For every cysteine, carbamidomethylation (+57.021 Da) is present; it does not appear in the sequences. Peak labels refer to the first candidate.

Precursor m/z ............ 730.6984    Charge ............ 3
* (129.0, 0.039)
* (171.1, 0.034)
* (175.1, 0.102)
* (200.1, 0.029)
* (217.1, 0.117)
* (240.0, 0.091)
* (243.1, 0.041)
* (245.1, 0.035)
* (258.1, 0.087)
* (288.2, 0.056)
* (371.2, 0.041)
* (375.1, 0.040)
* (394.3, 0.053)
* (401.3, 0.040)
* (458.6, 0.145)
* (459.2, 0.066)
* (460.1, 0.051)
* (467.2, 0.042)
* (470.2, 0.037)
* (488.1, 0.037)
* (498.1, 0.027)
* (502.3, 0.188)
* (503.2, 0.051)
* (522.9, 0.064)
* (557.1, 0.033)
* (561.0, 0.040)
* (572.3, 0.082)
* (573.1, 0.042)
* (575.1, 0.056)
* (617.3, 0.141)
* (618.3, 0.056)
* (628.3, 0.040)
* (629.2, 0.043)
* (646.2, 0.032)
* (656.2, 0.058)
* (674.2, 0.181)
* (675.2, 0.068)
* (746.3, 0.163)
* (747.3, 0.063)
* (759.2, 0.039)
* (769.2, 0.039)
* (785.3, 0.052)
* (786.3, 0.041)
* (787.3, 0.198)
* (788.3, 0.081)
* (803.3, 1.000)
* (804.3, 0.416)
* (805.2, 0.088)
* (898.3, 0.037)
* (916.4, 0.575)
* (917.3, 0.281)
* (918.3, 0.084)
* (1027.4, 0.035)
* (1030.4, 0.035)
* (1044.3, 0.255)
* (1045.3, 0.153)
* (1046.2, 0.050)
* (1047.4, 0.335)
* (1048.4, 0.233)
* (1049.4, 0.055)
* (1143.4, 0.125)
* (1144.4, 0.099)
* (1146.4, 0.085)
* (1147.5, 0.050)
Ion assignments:
| m/z | ion |
|---|---|
| 803.3 | y7+ |
| 916.4 | y8+ |
| 804.3 | y7+ isotope |
| 1047.4 | y9+ |
| 917.3 | y8+ isotope |
| 1044.3 | b9+ |
| 1048.4 | y9+ isotope |
| 787.3 | b7+ |
| 502.3 | y4+ |
| 674.2 | b6+ |
| 746.3 | y6+ |
| 1045.3 | b9+ isotope |
| 458.6 | b8++ or y8++ |
| 617.3 | y5+ |
| 1143.4 | b10+ |
| 175.1 | y1+ |
| 1144.4 | b10+ isotope |
| 1146.4 | y10+ |
| 572.3 | b10++ |
| 788.3 | b7+ isotope |
| 675.2 | b6+ isotope |
| 522.9 | b9++ |
| 747.3 | y6+ isotope |
| 656.2 | b6-H2O+ |
| 288.2 | y2+ |
| 575.1 | b5+ |
| 618.3 | y5+ isotope |
| 785.3 | y7-H2O+ |
| 503.2 | y4+ isotope |
| 1147.5 | y10+ isotope |
| 401.3 | y3+ |
| 769.2 | b7-H2O+ |
| 898.3 | b8-H2O+ |
| 1027.4 | b9-NH3+ |
| 171.1 | b2+ |
| 557.1 | b5-H2O+ |
| 646.2 | a6+ |
Top candidate: LGECDVIEQVMIGEDTLLR
Conf.: 99%
Modified residues: only the fixed ones
Monoisotopic mass: 2189.0708 Da
Precursor mass error: +1.2 ppm
Matched intensity: 80%
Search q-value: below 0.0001
Protein match: T-complex protein 1 subunit beta (CCT2, Q9W392)
Protein positions: 343-361
Neutral mass: 2189.073 Da

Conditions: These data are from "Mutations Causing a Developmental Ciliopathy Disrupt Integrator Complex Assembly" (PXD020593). Species listed for the study: Drosophila melanogaster and Homo sapiens. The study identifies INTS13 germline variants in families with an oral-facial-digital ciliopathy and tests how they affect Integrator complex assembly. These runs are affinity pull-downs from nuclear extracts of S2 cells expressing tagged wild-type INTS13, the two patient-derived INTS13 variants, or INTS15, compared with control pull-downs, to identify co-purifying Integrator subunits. Experimental condition: strain: S2. Cleavage enzyme: trypsin. What were the spectra measured on? Orbitrap Fusion. Expect fragment mass errors of up to 0.5 m/z.